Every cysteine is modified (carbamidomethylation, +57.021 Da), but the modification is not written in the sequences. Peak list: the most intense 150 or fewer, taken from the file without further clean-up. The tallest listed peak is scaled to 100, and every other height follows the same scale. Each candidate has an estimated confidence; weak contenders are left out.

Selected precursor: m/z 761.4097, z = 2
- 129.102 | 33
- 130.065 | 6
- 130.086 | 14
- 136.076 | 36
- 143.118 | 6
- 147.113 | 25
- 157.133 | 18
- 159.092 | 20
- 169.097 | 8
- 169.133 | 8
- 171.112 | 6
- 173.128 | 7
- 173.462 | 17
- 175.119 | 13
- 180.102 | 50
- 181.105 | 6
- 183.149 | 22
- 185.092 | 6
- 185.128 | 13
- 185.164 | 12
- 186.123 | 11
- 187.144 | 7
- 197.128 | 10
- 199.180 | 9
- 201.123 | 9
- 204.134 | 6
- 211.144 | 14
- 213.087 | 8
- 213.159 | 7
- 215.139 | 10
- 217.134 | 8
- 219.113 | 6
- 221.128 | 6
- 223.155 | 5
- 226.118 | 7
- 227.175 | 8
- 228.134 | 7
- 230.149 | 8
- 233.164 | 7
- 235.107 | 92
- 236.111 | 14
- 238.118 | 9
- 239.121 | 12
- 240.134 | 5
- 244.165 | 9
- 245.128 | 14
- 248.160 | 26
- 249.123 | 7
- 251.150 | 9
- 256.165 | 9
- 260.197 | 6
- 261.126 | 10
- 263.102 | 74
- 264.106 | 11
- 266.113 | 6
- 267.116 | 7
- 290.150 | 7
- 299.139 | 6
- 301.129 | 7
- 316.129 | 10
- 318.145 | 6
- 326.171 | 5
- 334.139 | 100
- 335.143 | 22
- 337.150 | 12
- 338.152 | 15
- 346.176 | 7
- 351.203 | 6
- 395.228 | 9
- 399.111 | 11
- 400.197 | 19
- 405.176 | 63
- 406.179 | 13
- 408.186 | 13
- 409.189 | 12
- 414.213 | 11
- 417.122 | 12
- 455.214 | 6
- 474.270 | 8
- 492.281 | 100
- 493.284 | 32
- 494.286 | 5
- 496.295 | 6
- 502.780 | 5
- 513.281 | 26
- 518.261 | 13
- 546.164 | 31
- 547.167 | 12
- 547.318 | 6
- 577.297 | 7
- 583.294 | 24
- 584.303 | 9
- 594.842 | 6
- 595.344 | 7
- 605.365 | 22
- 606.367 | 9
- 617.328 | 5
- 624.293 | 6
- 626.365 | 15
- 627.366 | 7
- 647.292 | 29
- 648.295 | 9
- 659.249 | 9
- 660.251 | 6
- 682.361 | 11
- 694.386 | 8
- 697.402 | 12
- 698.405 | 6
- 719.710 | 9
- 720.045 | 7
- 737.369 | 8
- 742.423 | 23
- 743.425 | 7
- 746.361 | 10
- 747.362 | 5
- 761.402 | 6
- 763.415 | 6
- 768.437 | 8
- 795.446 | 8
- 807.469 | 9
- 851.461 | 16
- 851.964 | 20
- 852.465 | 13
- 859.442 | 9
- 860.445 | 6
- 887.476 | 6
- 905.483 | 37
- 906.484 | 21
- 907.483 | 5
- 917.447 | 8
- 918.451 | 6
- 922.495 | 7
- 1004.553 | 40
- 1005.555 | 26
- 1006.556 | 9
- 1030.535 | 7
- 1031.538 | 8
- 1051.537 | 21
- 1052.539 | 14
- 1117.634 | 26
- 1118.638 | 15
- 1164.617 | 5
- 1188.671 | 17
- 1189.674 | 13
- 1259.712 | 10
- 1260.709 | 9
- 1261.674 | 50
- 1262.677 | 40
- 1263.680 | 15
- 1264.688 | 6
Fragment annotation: 147.113 y1 +K | 248.160 y2 +T | 395.228 y3 +F | 492.281 y4 +P | 605.365 y5 +L | 742.423 y6 +H | 905.483 y7 +Y | 1004.553 y8 +V | 502.780 y8^2 | 1117.634 y9 +I | 1188.671 y10 +A | 594.842 y10^2 | 1259.712 y11 +A | 263.102 b2 +DF | 334.139 b3 +A | 405.176 b4 +A | 518.261 b5 +I | 617.328 b6 +V | 917.447 b8 +YH | 1030.535 b9 +L | 129.102 y1-18 | 130.086 y1-17 | 230.149 y2-18 | 474.270 y4-18 | 887.476 y7-18 | 316.129 b3-18 | 235.107 a2 | 761.402 p^2 | 157.133 internal AI-28 | 183.149 internal LP-28 | 185.128 internal AI | 185.164 internal IV-28 | 211.144 internal LP | 213.159 internal IV | 217.134 internal PF-28 | 219.113 internal FA | 221.128 internal FT-28 | 223.155 internal HL-28 | 245.128 internal PF | 249.123 internal FT | 251.150 internal HL | 256.165 internal AAI | 290.150 internal FAA | 301.129 internal YH | 346.176 internal PFT | 400.197 internal VYH | 414.213 internal YHL | 513.281 internal IVYH | 136.076 immonium Y | 236.111 a2 iso1 | 264.106 b2 iso1 | 335.143 b3 iso1 | 406.179 b4 iso1 | 493.284 y4 iso1 | 494.286 y4 iso2 | 595.344 y10^2 iso1 | 606.367 y5 iso1 | 743.425 y6 iso1 | 906.484 y7 iso1 | 907.483 y7 iso2 | 918.451 b8 iso1 | 1005.555 y8 iso1 | 1006.556 y8 iso2 | 1031.538 b9 iso1 | 1118.638 y9 iso1 | 1189.674 y10 iso1 | 1260.709 y11 iso1
Putative peptide: DFAAIVYHLPFTK
Posterior probability: 99%
Modifications: none
Calculated monoisotopic mass: 1520.8028 Da
Backbone bonds with an ion: 11 of 12
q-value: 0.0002
Measured neutral mass: 1520.805 Da

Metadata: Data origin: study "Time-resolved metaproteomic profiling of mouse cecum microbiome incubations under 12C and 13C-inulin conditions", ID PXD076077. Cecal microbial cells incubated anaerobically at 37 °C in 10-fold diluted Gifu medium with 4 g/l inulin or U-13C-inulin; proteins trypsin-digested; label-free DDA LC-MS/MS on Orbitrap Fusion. Digestion was done with trypsin. Mass spectrometer: Orbitrap Fusion. Fragmentation method: HCD.